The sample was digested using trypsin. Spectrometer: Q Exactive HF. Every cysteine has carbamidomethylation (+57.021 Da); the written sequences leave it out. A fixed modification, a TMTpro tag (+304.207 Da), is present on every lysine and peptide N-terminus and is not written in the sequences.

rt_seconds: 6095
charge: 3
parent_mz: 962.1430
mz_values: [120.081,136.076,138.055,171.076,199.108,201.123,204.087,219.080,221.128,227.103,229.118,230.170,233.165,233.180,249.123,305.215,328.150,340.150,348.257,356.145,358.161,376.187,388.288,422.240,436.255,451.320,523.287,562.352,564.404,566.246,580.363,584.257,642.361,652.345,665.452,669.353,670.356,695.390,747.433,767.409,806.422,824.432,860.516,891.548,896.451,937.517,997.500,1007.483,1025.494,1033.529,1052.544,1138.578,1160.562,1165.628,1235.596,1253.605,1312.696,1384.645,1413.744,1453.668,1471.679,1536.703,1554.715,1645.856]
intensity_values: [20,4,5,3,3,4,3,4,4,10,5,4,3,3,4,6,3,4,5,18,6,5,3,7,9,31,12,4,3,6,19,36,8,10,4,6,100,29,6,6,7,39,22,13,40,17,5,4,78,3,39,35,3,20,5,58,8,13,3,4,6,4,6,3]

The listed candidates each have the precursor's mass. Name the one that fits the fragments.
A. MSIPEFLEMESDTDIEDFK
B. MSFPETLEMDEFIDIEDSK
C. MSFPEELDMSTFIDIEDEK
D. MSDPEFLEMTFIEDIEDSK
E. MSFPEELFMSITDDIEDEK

The answer is C. Per candidate, the matched b and y ions number 3 for A, 7 for B, 19 for C, 5 for D and 13 for E.

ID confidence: high, 99%
Fragment ions: 451.320 is y1; 580.363 is y2; 695.390 is y3; 824.432 is y4; 937.517 is y5; 1052.544 is y6; 1165.628 is y7; 1312.696 is y8; 1413.744 is y9; 436.255 is b1; 523.287 is b2; 670.356 is b3; 767.409 is b4; 896.451 is b5; 1025.494 is b6; 1138.578 is b7; 1253.605 is b8; 1384.645 is b9; 1471.679 is b10; 562.352 is y2-H2O; 806.422 is y4-H2O; 652.345 is b3-H2O; 1007.483 is b6-H2O; 1235.596 is b8-H2O; 1453.668 is b10-H2O; 1554.715 is b11-H2O; 642.361 is a3; 997.500 is a6; 199.108 is int(PE-CO); 201.123 is int(LD-CO); 219.080 is int(MS); 221.128 is int(TF-CO); 227.103 is int(PE); 229.118 is int(LD); 249.123 is int(TF); 340.150 is int(ELD-H2O); 356.145 is int(PEE); 358.161 is int(ELD); 376.187 is int(FID); 584.257 is int(PEELD); 120.081 is immonium F; 305.215 is whole tag